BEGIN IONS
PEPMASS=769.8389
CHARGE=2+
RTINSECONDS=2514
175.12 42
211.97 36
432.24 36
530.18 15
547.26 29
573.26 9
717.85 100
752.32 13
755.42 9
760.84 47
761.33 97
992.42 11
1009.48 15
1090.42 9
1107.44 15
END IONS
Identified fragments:
175.12	y1 +R
432.24	y3 +AW
547.26	y4 +D
1009.48	y8
530.18	b4
992.42	b8
1107.44	b9 +D
1090.42	b9-NH3
760.84	prec-H2O(2+)
761.33	prec-NH3(2+)
Likeliest peptide: QTYDLHPDDAWR and a sodium ion in place of a proton (+21.982 Da), position not fixed by the fragments (40%)
Neutral mass: 1537.663 Da

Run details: The sample material stems from Brucella abortus. Recorded for this sample: strain: 104-M; material: cells. Enzymatic digestion was performed using trypsin. Source instrument: Q Exactive.